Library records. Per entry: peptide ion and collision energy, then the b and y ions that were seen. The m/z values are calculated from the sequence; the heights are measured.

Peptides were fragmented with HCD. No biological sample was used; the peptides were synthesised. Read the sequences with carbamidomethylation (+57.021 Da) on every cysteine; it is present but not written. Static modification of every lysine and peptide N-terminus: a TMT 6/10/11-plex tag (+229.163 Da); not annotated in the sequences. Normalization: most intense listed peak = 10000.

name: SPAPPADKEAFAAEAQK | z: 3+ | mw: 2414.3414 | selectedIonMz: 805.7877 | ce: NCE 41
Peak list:
1193.636 / 900 <y9>
1064.594 / 1100 <y8>
1050.080 / 300 <y16++>
1001.554 / 300 <y15++>
993.557 / 1200 <y7>
966.036 / 3201 <y14++>
920.996 / 400 <b14++>
917.509 / 1400 <y13++>
865.462 / 1700 <b7>
856.475 / 600 <b13++>
846.488 / 2200 <y6>
833.464 / 300 <y11++>
820.956 / 600 <b12++>
785.438 / 900 <b11++>
775.951 / 3000 <y10++>
775.451 / 2200 <y5>
750.435 / 400 <b6>
711.903 / 1100 <b10++>
704.414 / 1600 <y4>
676.385 / 1500 <b9++>
611.863 / 200 <b8++>
582.345 / 400 <b4>
575.371 / 4199 <y3>
504.334 / 2500 <y2>
485.292 / 7100 <b3>
414.255 / 800 <b2>
376.276 / 5098 <y1>
317.202 / 10000 <b1>
END

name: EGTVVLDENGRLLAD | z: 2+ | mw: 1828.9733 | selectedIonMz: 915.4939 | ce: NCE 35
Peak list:
1471.775 / 1700 <y14>
1313.706 / 1100 <y12>
1214.638 / 1801 <y11>
1115.569 / 2500 <y10>
1072.572 / 1300 <b8>
1002.485 / 2100 <y9>
943.530 / 6299 <b7>
887.458 / 10000 <y8>
848.975 / 3401 <b14++>
828.503 / 4199 <b6>
813.457 / 2800 <b13++>
758.416 / 3101 <y7>
756.915 / 1700 <b12++>
715.419 / 8301 <b5>
700.373 / 3601 <b11++>
644.373 / 1600 <y6>
616.350 / 8301 <b4>
517.282 / 6699 <b3>
416.234 / 3101 <b2>
359.213 / 7002 <b1>
318.166 / 700 <y3>
205.082 / 1000 <y2>
END

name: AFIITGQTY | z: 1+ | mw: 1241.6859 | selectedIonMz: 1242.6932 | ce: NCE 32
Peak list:
1061.619 / 500 <b8>
960.572 / 1300 <b7>
832.513 / 1100 <b6>
775.492 / 2200 <b5>
674.444 / 5400 <b4>
561.360 / 10000 <b3>
448.276 / 7300 <b2>
301.207 / 2200 <b1>
283.129 / 100 <y2>
END

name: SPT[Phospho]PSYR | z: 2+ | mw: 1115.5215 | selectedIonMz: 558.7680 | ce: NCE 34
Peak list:
595.269 / 400 <b3>
522.267 / 10000 <y4>
338.182 / 500 <y2>
317.202 / 2300 <b1>
175.119 / 1600 <y1>
END

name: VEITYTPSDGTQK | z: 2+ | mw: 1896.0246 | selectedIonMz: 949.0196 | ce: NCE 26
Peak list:
1568.801 / 2000 <y12>
1521.763 / 500 <b12>
1439.758 / 1600 <y11>
1393.705 / 300 <b11>
1326.674 / 3799 <y10>
1235.636 / 5000 <b9>
1225.626 / 2500 <y9>
1120.609 / 300 <b8>
1062.563 / 4099 <y8>
961.515 / 10000 <y7>
936.524 / 7402 <b6>
864.462 / 500 <y6>
835.476 / 4099 <b5>
777.430 / 600 <y5>
672.413 / 3899 <b4>
662.403 / 10000 <y4>
605.382 / 200 <y3>
571.365 / 5098 <b3>
504.334 / 1000 <y2>
481.261 / 200 <y7++>
458.281 / 5498 <b2>
376.276 / 2400 <y1>
329.239 / 3601 <b1>
END

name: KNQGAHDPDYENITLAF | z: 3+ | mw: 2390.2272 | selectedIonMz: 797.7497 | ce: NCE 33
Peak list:
1209.674 / 500 <b7>
1094.647 / 200 <b6>
1021.521 / 100 <b14++>
970.997 / 300 <b13++>
957.588 / 200 <b5>
914.455 / 2100 <b12++>
857.433 / 1600 <b11++>
792.912 / 900 <b10++>
711.380 / 3301 <b9++>
653.867 / 200 <b8++>
605.341 / 10000 <b7++>
547.827 / 1600 <b6++>
479.298 / 600 <b5++>
443.779 / 100 <b4++>
415.268 / 100 <b3++>
294.218 / 100 <b1++>
237.123 / 800 <y2>
166.086 / 1000 <y1>
END

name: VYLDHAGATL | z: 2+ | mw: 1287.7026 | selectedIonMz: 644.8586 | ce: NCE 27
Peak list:
928.509 / 300 <b6>
857.472 / 800 <b5>
720.413 / 1500 <b4>
605.386 / 200 <b3>
579.311 / 4700 <b9++>
569.304 / 400 <y6>
528.787 / 10000 <b8++>
493.269 / 6401 <b7++>
492.302 / 200 <b2>
464.758 / 4099 <b6++>
432.245 / 600 <y5>
429.240 / 4299 <b5++>
329.239 / 300 <b1>
233.150 / 900 <y2>
END

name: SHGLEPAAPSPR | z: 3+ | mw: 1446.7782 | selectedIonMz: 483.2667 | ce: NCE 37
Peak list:
824.426 / 700 <y8>
753.409 / 2800 <b5>
695.383 / 9302 <y7>
624.367 / 3101 <b4>
598.331 / 4399 <y6>
527.294 / 4399 <y5>
511.283 / 10000 <b3>
461.253 / 300 <b7++>
456.257 / 7402 <y4>
454.261 / 2300 <b2>
425.735 / 2000 <b6++>
377.208 / 3000 <b5++>
359.204 / 700 <y3>
348.195 / 1300 <y7++>
317.202 / 1200 <b1>
312.687 / 2300 <b4++>
272.172 / 1000 <y2>
256.145 / 8999 <b3++>
228.632 / 1000 <y4++>
227.634 / 5801 <b2++>
175.119 / 800 <y1>
END

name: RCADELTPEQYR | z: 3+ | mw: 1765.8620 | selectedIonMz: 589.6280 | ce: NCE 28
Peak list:
1035.510 / 1177 <y8>
793.384 / 588 <y6>
715.351 / 1177 <b10++>
692.336 / 2942 <y5>
651.321 / 1177 <b9++>
538.274 / 3530 <b7++>
487.750 / 1765 <b6++>
466.241 / 588 <y3>
431.208 / 2942 <b5++>
366.687 / 10000 <b4++>
346.672 / 2354 <y5++>
175.119 / 1177 <y1>
END

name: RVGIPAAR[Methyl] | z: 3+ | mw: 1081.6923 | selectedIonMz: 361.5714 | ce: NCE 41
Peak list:
697.436 / 700 <y7>
655.445 / 400 <b4>
598.367 / 800 <y6>
542.361 / 1100 <b3>
541.346 / 300 <y5>
485.340 / 200 <b2>
428.262 / 7900 <y4>
412.271 / 300 <b6++>
386.271 / 1000 <b1>
376.753 / 1200 <b5++>
331.209 / 5898 <y3>
328.226 / 1300 <b4++>
271.684 / 2200 <b3++>
260.172 / 1700 <y2>
243.174 / 200 <b2++>
214.634 / 1500 <y4++>
193.639 / 3799 <b1++>
189.135 / 10000 <y1>
END

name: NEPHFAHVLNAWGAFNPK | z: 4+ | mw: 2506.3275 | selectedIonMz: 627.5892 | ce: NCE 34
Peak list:
1161.600 / 200 <b8>
1062.532 / 200 <b7>
969.520 / 100 <y15++>
960.989 / 200 <b15++>
925.473 / 400 <b6>
887.455 / 3000 <b14++>
862.498 / 400 <y6>
854.436 / 300 <b5>
851.936 / 3501 <b13++>
823.425 / 400 <b12++>
805.477 / 100 <y5>
734.440 / 700 <y4>
730.386 / 4600 <b11++>
707.367 / 300 <b4>
694.867 / 2300 <b10++>
637.846 / 1300 <b9++>
591.972 / 300 <b14+++>
587.371 / 1700 <y3>
581.304 / 1600 <b8++>
568.293 / 4299 <b13+++>
549.286 / 300 <b12+++>
531.770 / 1899 <b7++>
487.260 / 800 <b11+++>
473.328 / 10000 <y2>
473.256 / 1100 <b2>
463.581 / 1000 <b10+++>
463.240 / 500 <b6++>
427.722 / 100 <b5++>
425.566 / 200 <b9+++>
376.276 / 2200 <y1>
354.187 / 300 <b4++>
344.213 / 100 <b1>
294.189 / 300 <y3++>
237.168 / 2200 <y2++>
END

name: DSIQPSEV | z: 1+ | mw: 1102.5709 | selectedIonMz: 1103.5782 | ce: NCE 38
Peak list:
986.499 / 200 <b7>
857.457 / 400 <b6>
770.425 / 200 <b5>
673.372 / 6401 <b4>
545.313 / 6699 <b3>
432.229 / 10000 <b2>
431.214 / 600 <y4>
345.197 / 3999 <b1>
334.161 / 200 <y3>
END

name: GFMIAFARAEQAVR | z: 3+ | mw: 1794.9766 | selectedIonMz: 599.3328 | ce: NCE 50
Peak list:
967.527 / 200 <b7>
896.490 / 400 <b6>
749.422 / 2000 <b5>
726.387 / 300 <b11++>
678.385 / 3201 <b4>
673.363 / 1400 <y6>
662.358 / 600 <b10++>
602.326 / 600 <y5>
597.836 / 100 <b9++>
565.301 / 8999 <b3>
562.318 / 400 <b8++>
473.283 / 1700 <y4>
434.260 / 10000 <b2>
345.224 / 800 <y3>
287.192 / 3799 <b1>
274.187 / 800 <y2>
175.119 / 9399 <y1>
END